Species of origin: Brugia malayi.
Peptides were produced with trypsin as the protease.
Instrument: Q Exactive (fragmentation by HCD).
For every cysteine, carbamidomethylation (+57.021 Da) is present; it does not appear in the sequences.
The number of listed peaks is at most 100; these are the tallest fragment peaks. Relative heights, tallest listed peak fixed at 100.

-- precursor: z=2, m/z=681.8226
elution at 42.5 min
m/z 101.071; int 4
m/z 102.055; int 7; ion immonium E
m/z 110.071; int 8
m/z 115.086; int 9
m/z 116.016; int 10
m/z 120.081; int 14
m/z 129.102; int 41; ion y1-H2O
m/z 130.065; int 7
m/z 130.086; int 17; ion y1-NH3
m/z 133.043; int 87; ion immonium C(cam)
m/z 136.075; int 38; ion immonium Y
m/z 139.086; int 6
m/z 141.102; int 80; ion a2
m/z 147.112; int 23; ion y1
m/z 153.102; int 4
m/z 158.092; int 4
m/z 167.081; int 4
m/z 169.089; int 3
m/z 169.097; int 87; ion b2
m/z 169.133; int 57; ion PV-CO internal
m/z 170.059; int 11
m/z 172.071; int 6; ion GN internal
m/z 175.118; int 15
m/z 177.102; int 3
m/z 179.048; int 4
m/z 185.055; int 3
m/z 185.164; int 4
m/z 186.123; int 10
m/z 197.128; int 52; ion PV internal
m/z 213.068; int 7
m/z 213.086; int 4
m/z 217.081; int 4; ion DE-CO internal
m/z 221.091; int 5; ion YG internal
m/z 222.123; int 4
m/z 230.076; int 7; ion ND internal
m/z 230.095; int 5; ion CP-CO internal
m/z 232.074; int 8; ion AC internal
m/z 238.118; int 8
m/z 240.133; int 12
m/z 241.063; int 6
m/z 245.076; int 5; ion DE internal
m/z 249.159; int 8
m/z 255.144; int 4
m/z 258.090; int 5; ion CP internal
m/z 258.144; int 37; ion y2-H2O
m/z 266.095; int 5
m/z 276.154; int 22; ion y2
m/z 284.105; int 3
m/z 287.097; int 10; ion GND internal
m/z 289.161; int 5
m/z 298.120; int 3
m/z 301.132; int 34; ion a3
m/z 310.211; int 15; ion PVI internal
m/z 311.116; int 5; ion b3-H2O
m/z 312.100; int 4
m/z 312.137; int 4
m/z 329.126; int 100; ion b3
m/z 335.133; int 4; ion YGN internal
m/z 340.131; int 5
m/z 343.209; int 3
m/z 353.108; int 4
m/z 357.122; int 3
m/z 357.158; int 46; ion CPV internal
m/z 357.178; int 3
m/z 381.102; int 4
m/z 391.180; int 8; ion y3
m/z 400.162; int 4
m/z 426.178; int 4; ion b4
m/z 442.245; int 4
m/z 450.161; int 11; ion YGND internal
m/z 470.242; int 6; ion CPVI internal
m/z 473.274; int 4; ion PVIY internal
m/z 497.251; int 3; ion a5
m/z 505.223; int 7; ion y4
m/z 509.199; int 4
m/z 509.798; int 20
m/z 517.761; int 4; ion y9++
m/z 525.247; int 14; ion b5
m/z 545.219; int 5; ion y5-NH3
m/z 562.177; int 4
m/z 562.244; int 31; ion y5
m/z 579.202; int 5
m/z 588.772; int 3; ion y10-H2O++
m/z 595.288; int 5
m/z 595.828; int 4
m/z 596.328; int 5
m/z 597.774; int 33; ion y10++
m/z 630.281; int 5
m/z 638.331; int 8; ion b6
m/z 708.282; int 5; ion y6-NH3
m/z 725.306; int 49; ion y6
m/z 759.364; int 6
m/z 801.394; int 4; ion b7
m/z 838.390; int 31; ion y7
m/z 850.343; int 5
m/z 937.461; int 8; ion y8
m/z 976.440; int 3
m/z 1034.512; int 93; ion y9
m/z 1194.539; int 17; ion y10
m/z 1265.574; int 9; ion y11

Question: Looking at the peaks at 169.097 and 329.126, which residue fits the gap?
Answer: The gap comes to 160.029. The residue that fits is cysteine (C) with carbamidomethylation, residue mass 160.031.

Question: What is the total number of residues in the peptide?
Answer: 12 residues.

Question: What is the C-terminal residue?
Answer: Lysine (K)

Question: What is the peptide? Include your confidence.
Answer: PACPVIYGNDEK
Confidence in the match: near certain, 99%

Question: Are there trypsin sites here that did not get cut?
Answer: No.